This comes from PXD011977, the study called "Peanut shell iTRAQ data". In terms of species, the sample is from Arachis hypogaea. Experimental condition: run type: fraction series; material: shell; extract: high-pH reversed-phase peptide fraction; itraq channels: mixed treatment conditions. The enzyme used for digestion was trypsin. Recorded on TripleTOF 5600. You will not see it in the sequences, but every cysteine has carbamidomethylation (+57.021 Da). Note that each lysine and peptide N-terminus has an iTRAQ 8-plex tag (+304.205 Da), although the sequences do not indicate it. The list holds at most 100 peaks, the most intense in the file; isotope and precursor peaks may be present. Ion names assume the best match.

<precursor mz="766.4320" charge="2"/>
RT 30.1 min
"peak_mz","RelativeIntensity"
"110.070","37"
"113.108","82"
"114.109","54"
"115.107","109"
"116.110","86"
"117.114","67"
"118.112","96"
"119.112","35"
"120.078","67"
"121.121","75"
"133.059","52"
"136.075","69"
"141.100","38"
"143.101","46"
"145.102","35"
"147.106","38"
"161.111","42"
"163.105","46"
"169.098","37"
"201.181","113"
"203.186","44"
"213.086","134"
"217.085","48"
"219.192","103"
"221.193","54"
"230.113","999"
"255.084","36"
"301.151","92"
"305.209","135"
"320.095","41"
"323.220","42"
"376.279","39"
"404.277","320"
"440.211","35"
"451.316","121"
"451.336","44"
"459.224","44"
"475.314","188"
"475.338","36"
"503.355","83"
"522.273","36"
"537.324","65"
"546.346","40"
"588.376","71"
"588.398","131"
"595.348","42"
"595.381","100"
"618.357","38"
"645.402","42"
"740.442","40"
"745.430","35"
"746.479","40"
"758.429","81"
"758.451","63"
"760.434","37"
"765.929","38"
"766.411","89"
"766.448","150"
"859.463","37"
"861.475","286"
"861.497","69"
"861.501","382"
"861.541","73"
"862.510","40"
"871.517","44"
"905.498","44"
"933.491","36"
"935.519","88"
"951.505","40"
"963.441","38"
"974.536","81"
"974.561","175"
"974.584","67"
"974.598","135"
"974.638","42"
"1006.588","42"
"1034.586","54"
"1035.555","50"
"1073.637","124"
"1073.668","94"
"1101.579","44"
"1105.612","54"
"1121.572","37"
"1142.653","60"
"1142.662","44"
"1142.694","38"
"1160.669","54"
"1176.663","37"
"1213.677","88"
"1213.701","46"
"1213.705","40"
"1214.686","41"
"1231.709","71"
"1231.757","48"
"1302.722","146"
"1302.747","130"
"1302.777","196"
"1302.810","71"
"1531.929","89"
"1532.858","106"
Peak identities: y1+ +N at 133.06 | y2+ +P at 230.11 | y3+ +A at 301.15 | y5+ +SA at 459.22 | b1+ +V at 404.28 | b2+ +A at 475.31 | b3+ +L at 588.40 | b5+ +GT at 746.48 | b6+ +D at 861.50 | b7+ +I at 974.58 | b8+ +V at 1073.64 | b9+ +S at 1160.67 | b10+ +A at 1231.71 | b11+ +A at 1302.75 | y2-NH3+ at 213.09 | b9-H2O+ at 1142.66 | b10-H2O+ at 1213.71 | a1+ at 376.28 | whole tag at 305.21 | reporter ion at 113.11 | reporter ion at 114.11 | reporter ion at 115.11 | reporter ion at 116.11 | reporter ion at 117.11 | reporter ion at 118.11 | reporter ion at 119.11 | reporter ion at 121.12
Possible identities:
1. VALGTDIVSAAPN - 99%
Elemental formula: C60[13C]7H114N17[15N]O22; Theoretical neutral mass: 1530.8560 Da; Share of listed intensity explained: 40%; Cleavages seen: 11 of 12; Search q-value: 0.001; Stretches of unproven order: G4-T5